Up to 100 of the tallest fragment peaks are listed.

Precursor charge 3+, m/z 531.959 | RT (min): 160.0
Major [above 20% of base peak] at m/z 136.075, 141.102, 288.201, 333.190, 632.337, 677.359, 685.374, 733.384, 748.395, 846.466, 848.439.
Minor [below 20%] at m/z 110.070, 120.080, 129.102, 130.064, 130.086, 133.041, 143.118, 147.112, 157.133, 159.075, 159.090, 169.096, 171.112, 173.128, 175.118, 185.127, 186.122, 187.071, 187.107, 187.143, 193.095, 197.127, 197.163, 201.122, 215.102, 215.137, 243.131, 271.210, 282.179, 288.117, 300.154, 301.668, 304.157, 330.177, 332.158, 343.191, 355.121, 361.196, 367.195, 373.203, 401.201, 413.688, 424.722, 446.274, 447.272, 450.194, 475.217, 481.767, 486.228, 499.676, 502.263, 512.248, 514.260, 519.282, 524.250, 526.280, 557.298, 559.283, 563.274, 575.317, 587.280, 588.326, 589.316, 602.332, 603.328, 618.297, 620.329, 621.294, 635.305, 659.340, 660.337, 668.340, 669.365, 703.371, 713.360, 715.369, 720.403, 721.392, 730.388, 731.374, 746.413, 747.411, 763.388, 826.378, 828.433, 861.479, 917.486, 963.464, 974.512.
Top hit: (cam)-KLGYTAAVTGELWK
Reliability: more likely than not, 65%
Close rivals: K(cam)LGYTAAVTGELWK - less likely, 20%
Positional isomers that this scan does not fully resolve.
Neutral mass: 1592.855 Da
Assigned peaks for the leading candidate:
* 147.112 = y1 +K
* 333.190 = y2 +W
* 446.274 = y3 +L
* 575.317 = y4 +E
* 632.337 = y5 +G
* 733.384 = y6 +T
* 367.195 = y6(2+)
* 186.122 = b1 +(cam)-K
* 861.479 = b8
* 481.767 = b9(2+) +T
* 129.102 = y1-H2O
* 130.086 = y1-NH3
* 715.369 = y6-H2O
* 282.179 = b2-NH3
* 141.102 = b2-H2O(2+)
* 502.263 = b4-NH3
* 602.332 = b5-H2O
* 301.668 = b5-H2O(2+)
* 271.210 = a2
* 526.280 = precursor-NH3(3+)
* 288.117 = internal TGE
* 300.154 = internal GEL
* 401.201 = internal TGEL
* 136.075 = Imm-Y
* 159.090 = Imm-W

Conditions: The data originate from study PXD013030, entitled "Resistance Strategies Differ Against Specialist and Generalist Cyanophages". Conditions of this sample: organism: Synechococcus; treatment: cyanophage infection. Digestion: trypsin. MS/MS on Q Exactive, fragmentation by HCD.